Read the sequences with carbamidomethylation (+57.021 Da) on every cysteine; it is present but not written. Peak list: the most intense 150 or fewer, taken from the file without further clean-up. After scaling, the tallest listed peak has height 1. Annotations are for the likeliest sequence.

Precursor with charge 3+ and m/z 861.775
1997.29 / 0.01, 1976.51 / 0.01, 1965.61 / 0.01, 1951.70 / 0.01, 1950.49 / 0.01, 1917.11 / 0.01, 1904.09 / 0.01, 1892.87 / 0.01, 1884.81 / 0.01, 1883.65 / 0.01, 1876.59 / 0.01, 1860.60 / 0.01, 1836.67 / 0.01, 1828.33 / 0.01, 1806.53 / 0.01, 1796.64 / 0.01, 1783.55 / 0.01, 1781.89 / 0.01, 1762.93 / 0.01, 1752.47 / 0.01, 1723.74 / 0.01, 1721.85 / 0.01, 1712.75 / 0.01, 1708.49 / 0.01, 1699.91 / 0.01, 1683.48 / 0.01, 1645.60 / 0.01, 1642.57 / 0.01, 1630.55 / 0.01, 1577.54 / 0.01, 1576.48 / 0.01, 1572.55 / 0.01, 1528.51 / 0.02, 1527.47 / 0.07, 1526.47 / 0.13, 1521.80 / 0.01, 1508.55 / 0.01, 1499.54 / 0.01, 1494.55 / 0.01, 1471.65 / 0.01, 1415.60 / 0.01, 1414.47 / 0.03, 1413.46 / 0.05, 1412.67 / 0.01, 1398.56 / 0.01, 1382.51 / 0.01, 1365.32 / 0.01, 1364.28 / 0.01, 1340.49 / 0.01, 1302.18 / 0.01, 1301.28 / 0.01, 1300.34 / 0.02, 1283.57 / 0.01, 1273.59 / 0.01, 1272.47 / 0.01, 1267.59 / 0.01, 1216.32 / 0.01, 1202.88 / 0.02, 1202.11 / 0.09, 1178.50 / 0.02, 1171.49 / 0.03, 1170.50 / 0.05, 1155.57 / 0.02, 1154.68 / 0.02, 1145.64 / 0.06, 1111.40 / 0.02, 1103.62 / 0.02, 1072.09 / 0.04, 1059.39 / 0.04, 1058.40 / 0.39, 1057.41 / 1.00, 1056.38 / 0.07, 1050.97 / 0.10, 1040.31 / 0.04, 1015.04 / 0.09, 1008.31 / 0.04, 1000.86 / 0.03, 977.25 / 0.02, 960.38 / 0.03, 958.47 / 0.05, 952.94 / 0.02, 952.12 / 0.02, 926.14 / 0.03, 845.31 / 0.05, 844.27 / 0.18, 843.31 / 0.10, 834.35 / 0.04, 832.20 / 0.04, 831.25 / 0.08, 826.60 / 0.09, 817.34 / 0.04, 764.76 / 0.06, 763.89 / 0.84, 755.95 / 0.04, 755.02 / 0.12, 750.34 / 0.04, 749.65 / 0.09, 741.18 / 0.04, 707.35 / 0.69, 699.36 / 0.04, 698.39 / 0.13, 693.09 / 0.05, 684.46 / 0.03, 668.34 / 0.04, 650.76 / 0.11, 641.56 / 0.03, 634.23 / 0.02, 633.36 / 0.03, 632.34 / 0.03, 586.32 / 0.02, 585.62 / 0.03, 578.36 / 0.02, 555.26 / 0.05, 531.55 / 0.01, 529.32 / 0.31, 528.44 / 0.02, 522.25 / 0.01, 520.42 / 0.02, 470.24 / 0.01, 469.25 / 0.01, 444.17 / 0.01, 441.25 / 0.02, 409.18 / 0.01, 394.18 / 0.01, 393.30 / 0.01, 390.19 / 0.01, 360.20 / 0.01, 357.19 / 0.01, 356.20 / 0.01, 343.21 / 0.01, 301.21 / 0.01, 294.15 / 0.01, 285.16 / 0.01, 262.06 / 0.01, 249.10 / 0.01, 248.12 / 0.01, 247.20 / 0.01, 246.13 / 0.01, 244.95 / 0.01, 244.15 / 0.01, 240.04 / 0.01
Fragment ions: 441.25 = y3 +FIR[Label:13C(6)], 555.26 = y4 +N, 668.34 = y5 +L, 831.25 = y6 +Y, 960.38 = y7 +E, 1057.41 = y8 +P, 529.32 = y8++, 1170.50 = y9 +I, 585.62 = y9++, 650.76 = b10++, 1413.46 = b11 +L, 707.35 = b11++, 1526.47 = b12 +I, 763.89 = b12++, 958.47 = b15++ +PEY, 1015.04 = b16++ +L, 1072.09 = b17++ +N, 1145.64 = b18++ +F, 1040.31 = y8-NH3, 633.36 = y10-H2O++, 750.34 = b6-H2O, 755.02 = b12-H2O++, 698.39 = b11-H2O++ or y11-NH3++, 1202.11 = b19++ or y19-H2O++, 832.20 = y6 isotope, 1058.40 = y8 isotope, 1414.47 = b11 isotope, 1527.47 = b12 isotope
Possible sequences:
* R[Label:13C(6)]VFIMDNCEELIPEYLNFIR[Label:13C(6)] 0.99
Mods: a heavy SILAC label on R1 and a heavy SILAC label on R20 | Share of listed intensity explained: 72% | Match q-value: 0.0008 | From protein: Heat shock protein HSP 90-alpha (HSP90AA1, P07900) | Residues: 367-386 | Taxon: Homo sapiens | Observed mass: 2582.303 Da

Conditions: The sample derives from Homo sapiens. Conditions of this sample: strain: 293T; material: cell lysate; extract: streptavidin affinity purification. Protein cleavage by trypsin. Analysis was carried out on LTQ Orbitrap Velos. Fragment masses are of low resolution, good to about 0.5 m/z.